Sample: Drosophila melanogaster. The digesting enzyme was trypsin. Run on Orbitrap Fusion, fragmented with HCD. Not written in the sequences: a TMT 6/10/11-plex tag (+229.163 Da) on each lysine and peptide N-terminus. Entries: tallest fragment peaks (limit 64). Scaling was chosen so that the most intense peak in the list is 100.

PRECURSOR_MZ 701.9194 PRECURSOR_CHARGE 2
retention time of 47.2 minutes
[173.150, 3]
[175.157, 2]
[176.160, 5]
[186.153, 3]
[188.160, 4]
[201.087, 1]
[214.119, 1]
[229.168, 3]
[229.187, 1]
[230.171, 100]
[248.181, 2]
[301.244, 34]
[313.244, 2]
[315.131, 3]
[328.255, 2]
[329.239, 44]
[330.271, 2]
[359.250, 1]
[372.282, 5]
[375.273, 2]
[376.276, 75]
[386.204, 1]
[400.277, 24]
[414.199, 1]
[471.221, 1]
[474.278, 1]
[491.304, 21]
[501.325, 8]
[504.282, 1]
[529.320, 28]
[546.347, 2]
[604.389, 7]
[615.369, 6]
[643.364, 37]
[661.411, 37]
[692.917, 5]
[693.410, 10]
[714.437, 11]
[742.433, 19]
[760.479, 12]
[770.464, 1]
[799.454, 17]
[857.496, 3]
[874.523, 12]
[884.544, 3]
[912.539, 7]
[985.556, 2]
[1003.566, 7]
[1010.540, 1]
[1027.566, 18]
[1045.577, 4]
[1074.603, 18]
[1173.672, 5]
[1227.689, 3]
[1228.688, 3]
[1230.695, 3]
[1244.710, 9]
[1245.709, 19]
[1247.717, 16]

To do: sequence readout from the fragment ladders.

The precursor is at m/z 701.9194, its charge is 2+, and its neutral mass is 1401.824 Da.

y-ion series, C-terminus onward, starting at 19.018 (water plus a proton):
y1 376.276: +357.258 = K(+229.16)
y2 491.304: +115.028 = D
y3 604.389: +113.085 = L/I
y4 661.411: +57.022 = G
y5 760.479: +99.068 = V
y6 874.523: +114.044 = N
y7 1003.566: +129.043 = E
y8 1074.603: +71.037 = A
From the last y ion to the intact peptide (MH+): 328.23 = V with the terminal +229.16

b ions read from the N-terminal end; the starting point is a proton (1.007):
b1 329.239: +328.232 = V with the terminal +229.16
b2 400.277: +71.038 = A
b3 529.320: +129.043 = E
b4 643.364: +114.044 = N
b5 742.433: +99.069 = V
b6 799.454: +57.021 = G
b7 912.539: +113.085 = L/I
b8 1027.566: +115.027 = D
Last b ion to whole peptide (MH+, less water): 357.25 = K(+229.16)

The peptide comes out as VAENVGIDK, calculated mass 1401.823 Da. Note that the steps do not separate L from I.

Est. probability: 0.99
Peak identities: y1 376.276, y2 491.304, y3 604.389, y4 661.411, y5 760.479, y6 874.523, y7 1003.566, y8 1074.603, b1 329.239, b2 400.277, b3 529.320, b4 643.364, b5 742.433, b6 799.454, b7 912.539, b8 1027.566, y1-NH3 359.250, y2-NH3 474.278, y6-NH3 857.496, y7-H2O 985.556, b8-NH3 1010.540, a1 301.244, a2 372.282, a3 501.325, a4 615.369, a5 714.437, a7 884.544, p-H2O^2+ 692.917, p-NH3^2+ 693.410, internal AE 201.087, internal NV 214.119, internal AEN 315.131, internal AENV 414.199, tag ion 230.171